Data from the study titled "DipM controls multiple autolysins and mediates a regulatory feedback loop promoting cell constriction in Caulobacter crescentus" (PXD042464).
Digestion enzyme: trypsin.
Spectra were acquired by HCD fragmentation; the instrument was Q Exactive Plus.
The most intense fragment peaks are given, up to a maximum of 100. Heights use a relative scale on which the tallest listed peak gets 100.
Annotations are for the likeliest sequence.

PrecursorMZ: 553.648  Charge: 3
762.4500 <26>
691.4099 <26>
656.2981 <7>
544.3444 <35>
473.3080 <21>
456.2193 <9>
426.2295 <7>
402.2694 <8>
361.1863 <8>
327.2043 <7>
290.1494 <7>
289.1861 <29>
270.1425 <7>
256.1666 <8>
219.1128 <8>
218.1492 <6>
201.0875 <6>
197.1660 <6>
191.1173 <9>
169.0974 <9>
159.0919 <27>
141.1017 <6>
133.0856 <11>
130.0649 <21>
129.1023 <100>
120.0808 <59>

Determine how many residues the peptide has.
It has 16 residues.

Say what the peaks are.
y1-H2O+ at 129.1023; Imm-F at 120.0808; y6+ at 544.3444; y3+ at 289.1861; Imm-W at 159.0919; y7+ at 691.4099; y8+ at 762.4500; y5+ at 473.3080; int(PA) at 169.0974; int(AF-CO) at 191.1173; int(AF) at 219.1128; b5++ at 256.1666; int(AFAA) at 361.1863; y4+ at 402.2694; int(PAT) at 270.1425; int(AAIA) at 327.2043; int(PATWAE) at 656.2981; int(AFA) at 290.1494; int(AE) at 201.0875; int(PA-CO) at 141.1017; y2+ at 218.1492

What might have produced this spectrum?
- LKPATWAEAFAAIAAK (prob. 99%)